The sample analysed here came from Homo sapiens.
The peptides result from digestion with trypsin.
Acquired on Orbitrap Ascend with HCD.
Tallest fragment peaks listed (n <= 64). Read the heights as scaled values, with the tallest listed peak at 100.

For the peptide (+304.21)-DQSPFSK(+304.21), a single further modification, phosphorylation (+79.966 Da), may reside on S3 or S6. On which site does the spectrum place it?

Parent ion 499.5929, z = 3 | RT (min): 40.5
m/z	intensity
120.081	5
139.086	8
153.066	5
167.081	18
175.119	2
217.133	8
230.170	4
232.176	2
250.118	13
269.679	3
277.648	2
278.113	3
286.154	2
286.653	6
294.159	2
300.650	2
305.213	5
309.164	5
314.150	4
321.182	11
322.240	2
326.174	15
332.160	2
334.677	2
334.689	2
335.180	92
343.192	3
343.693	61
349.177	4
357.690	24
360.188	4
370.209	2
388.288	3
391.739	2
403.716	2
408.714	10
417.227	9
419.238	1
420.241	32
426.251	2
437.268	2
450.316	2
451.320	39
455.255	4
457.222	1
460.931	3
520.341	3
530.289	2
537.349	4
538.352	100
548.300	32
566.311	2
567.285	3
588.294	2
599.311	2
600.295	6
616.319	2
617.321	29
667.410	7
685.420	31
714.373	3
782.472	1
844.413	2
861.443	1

For y2++ at 269.679, y2 at 538.352 and y3 at 685.420, S3 gives a match and placement on S6 gives none. Site = S3; peptide = (+304.21)-DQS(+79.97)PFSK(+304.21).

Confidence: near certain
Matched peaks: 120.081 Imm-F; 269.679 y2++; 305.213 intact tag; 314.150 internal PFS-H2O; 332.160 internal PFS; 391.739 y4++; 420.241 b1; 426.251 y5-H3PO4++; 451.320 y1; 520.341 y2-H2O; 530.289 b2-H2O; 538.352 y2; 548.300 b2; 617.321 b3-H3PO4; 667.410 y3-H2O; 685.420 y3; 714.373 b4-H3PO4; 782.472 y4; 861.443 b5-H3PO4